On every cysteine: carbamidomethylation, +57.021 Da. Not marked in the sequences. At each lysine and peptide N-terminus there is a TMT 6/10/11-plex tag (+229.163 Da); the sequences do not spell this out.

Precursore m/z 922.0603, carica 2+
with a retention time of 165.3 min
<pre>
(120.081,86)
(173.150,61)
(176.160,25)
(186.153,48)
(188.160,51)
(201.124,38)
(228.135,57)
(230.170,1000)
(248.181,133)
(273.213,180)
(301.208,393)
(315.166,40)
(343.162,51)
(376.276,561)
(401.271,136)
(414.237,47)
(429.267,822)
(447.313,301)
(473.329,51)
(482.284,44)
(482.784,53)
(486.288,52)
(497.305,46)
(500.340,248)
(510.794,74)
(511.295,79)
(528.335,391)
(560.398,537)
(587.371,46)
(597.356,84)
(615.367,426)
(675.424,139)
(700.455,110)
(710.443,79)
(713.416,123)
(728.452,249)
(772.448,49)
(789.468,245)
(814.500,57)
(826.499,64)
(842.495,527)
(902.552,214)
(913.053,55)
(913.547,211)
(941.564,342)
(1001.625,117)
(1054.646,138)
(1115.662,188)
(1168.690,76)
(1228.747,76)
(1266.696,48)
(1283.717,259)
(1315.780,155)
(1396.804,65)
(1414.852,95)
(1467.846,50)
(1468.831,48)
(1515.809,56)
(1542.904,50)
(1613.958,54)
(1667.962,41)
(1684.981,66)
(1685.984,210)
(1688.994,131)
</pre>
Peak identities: 376.276 y1, 447.313 y2, 560.398 y3, 675.424 y4, 789.468 y5, 902.552 y6, 1001.625 y7, 1115.662 y8, 1228.747 y9, 1315.780 y10, 1414.852 y11, 1542.904 y12, 301.208 b1, 429.267 b2, 528.335 b3, 615.367 b4, 728.452 b5, 842.495 b6, 941.564 b7, 1054.646 b8, 1168.690 b9, 1283.717 b10, 1396.804 b11, 1467.846 b12, 772.448 y5-NH3, 597.356 b4-H2O, 710.443 b5-H2O, 1266.696 b10-NH3, 273.213 a1, 401.271 a2, 500.340 a3, 587.371 a4, 700.455 a5, 814.500 a6, 913.053 prec-H2O 2+, 913.547 prec-NH3 2+, 201.124 internal-SL, 228.135 internal-QV, 315.166 internal-QVS, 343.162 internal-LND, 414.237 internal-VSLN, 230.170 cleaved tag
Assignment: AQVSLNVLNDLAK (firm)
Theoretical neutral mass: 1842.0980 Da; Precursor error: +4.3 ppm; Backbone bonds with an ion: 12 of 12; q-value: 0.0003; Precursor neutral mass: 1842.106 Da; Order not fixed by the main ion series: none

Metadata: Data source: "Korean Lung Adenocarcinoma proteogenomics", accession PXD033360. Sample from Homo sapiens. Conditions of this sample: material: lung tissue; clinical group: never-smoker lung adenocarcinoma without EGFR or ALK alteration; extract: tryptic peptides, high-pH reversed-phase fraction, global proteome; fraction: 14. Cleaved with trypsin. Fragmentation by HCD; spectra measured on Q Exactive.